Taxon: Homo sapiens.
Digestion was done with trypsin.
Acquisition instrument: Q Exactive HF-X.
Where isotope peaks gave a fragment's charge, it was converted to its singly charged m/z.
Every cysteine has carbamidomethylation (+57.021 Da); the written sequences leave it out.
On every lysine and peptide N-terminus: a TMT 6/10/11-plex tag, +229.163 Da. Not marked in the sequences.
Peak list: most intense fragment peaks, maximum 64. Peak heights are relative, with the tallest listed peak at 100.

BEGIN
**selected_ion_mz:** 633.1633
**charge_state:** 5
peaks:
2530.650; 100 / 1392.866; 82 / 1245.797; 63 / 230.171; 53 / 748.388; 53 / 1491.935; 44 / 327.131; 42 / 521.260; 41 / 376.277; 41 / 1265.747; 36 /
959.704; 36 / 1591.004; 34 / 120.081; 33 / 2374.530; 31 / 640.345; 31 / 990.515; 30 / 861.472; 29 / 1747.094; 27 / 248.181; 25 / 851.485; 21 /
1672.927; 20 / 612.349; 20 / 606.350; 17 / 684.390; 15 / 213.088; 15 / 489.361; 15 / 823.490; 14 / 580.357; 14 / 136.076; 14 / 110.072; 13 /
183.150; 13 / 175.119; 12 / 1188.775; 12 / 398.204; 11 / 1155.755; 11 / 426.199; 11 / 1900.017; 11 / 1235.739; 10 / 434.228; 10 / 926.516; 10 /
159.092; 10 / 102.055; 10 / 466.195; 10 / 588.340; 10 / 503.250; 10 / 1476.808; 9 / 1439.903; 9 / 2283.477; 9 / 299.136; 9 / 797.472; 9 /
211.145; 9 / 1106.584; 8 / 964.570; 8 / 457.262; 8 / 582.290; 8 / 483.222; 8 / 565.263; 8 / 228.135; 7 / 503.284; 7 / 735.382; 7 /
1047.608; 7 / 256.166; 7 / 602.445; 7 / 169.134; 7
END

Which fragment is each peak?
y_1 +K (376.277) | y_2 +I (489.361) | y_3 +L (602.445) | y_4 +K (959.704) | y_6 +ND (1188.775) | y_7 +G (1245.797) | y_8 +F (1392.866) | y_9 +V (1491.935) | y_10 +V (1591.004) | y_12 +GV (1747.094) | b_2 +GM(+15.99) (434.228) | b_3 +S (521.260) | b_5 +LN (748.388) | b_6 +L (861.472) | b_7 +E (990.515) | b_3-CH4SO (457.262) | b_3-H2O (503.250) | b_5-CH4SO (684.390) | b_6-CH4SO (797.472) | b_7-CH4SO (926.516) | internal PD (213.088) | internal LN (228.135) | internal VGV (256.166) | internal PDN (327.131) | internal PDNV (426.199) | internal PDNVG (483.222) | internal PDNVGV (582.290) | Imm-E (102.055) | Imm-F (120.081) | tag ion (230.171)

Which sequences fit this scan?
1. GM(+15.99)SLNLEPDNVGVVVFGNDKLIK | very high, 99%

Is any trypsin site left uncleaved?
1, namely after K20.

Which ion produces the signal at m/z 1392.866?
The ion at m/z 1392.866 is y_8, corresponding to the last 8 residues (FGNDKLIK), charge 1+.

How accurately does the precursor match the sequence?
theoretical_mz=633.1628; error=+0.8 ppm.